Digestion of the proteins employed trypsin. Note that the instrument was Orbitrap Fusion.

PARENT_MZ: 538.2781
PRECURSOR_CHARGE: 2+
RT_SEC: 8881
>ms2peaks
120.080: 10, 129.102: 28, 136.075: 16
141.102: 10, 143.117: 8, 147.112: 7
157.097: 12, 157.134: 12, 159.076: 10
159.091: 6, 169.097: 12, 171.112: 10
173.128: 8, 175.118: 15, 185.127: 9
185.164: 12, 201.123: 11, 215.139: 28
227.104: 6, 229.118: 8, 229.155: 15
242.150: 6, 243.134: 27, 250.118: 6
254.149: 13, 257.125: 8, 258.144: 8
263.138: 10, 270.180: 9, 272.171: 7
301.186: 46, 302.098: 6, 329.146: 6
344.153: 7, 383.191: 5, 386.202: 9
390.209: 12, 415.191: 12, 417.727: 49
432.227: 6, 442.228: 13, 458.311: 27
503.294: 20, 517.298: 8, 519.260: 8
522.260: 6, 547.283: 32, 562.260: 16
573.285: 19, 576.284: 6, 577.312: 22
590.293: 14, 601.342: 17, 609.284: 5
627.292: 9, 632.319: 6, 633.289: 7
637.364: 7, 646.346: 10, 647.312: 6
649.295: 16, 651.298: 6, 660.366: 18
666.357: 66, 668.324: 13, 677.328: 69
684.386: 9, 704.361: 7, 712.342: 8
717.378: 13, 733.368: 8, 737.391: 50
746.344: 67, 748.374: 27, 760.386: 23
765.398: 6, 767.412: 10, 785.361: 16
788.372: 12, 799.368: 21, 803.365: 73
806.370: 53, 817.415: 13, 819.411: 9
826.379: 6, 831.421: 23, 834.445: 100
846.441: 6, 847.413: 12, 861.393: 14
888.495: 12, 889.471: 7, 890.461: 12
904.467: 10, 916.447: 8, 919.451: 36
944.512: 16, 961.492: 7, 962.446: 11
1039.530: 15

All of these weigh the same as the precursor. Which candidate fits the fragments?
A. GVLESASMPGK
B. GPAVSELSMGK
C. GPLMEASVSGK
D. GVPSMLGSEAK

GVLESASMPGK (A). Matches among the b and y ions: 10 for A, 1 for B, 1 for C and 4 for D.

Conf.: 99%
What each peak is: 129.102 -> a2, 147.112 -> y1, 157.097 -> b2, 270.180 -> b3, 301.186 -> y3, 432.227 -> y4, 519.260 -> y5, 590.293 -> y6, 677.328 -> y7, 806.370 -> y8, 919.451 -> y9